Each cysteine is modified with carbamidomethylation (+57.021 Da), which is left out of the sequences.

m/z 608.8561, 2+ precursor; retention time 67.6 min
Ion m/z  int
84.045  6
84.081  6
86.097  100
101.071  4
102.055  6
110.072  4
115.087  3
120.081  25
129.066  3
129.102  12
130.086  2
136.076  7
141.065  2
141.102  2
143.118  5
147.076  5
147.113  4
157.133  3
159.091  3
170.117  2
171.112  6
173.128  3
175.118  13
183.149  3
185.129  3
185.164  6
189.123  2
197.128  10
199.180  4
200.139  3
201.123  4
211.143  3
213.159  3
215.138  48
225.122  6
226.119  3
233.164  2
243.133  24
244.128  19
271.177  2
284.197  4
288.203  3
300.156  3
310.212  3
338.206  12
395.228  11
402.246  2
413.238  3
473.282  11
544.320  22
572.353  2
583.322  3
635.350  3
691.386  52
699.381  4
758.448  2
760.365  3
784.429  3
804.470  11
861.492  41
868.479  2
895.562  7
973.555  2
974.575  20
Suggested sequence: ELLGLFAANIR (confidence 99%)
Elemental formula: C56H93N15O15
Error: +0.1 ppm
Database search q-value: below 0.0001
Protein match: Large ribosomal subunit protein uL6c (rpl6, A0T0J3)
Residues: 139-149
Interpreted peaks:
mz,ion
84.045,imm E-H2O
86.097,imm L/I
102.055,a1
120.081,imm F
143.118,internal LG-CO
171.112,internal LG
175.118,y1
215.138,a2
225.122,b2-H2O
243.133,b2
271.177,y2-NH3
284.197,internal LLG
288.203,y2
338.206,b3-H2O
395.228,b4-H2O
402.246,y3
413.238,b4
473.282,y4
544.320,y5
691.386,y6
804.470,y7
861.492,y8
974.575,y9

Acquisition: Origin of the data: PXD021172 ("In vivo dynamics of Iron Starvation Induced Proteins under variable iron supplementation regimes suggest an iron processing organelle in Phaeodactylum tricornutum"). Sampled organism(s): Phaeodactylum tricornutum. Experimental condition: material: cells. Protease: trypsin. The mass spectrometer used for acquisition was Q Exactive Plus.